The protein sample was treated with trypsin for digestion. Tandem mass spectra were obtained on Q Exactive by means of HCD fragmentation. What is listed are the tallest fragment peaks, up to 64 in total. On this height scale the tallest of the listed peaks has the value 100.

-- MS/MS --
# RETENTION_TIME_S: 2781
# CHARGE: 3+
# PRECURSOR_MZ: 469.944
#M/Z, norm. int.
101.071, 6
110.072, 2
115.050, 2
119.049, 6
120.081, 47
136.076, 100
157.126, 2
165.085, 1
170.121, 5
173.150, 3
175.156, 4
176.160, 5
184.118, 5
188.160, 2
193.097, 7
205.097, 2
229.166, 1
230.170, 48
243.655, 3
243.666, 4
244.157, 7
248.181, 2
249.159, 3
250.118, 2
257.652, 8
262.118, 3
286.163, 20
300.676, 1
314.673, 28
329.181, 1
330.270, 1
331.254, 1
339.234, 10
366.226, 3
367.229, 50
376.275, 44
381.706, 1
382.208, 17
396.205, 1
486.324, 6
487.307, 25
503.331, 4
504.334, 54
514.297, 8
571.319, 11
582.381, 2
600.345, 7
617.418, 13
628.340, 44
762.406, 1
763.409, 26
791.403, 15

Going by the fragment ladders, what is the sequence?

The precursor sits at m/z 469.944 with charge 3+, so the neutral mass is 1406.810 Da.

Start at 19.018 (water plus a proton) and follow the y series from the C-terminus:
y1 376.275: +357.257 = K(+229.16)
y2 504.334: +128.059 = Q
y3 617.418: +113.084 = L/I
Subtracting the last y ion from MH+: 790.40 = a gap, left open

In the b series, reading runs from the N-terminus and begins at a proton (1.007):
b1 367.229: +366.222 = H with the terminal +229.16
b2 514.297: +147.068 = F
b3 571.319: +57.022 = G
b4 628.340: +57.021 = G
b5 791.403: +163.063 = Y
(MH+ - H2O) less the final b ion: 598.40 = a gap, left open

The match is (+229.16)-HFGGYIQK(+229.16) (calculated mass 1406.808 Da). These steps cannot tell L from I.

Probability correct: 99%
Ion assignments: 376.275 = y1 | 504.334 = y2 | 617.418 = y3 | 367.229 = b1 | 184.118 = b1²⁺ | 514.297 = b2 | 257.652 = b2²⁺ | 571.319 = b3 | 286.163 = b3²⁺ | 628.340 = b4 | 314.673 = b4²⁺ | 791.403 = b5 | 396.205 = b5²⁺ | 486.324 = y2-H2O | 487.307 = y2-NH3 | 244.157 = y2-NH3²⁺ | 339.234 = a1 | 600.345 = a4 | 763.409 = a5 | 115.050 = internal GG | 205.097 = internal FG | 262.118 = internal FGG | 101.071 = Imm-Q | 110.072 = Imm-H | 120.081 = Imm-F | 136.076 = Imm-Y | 230.170 = tag ion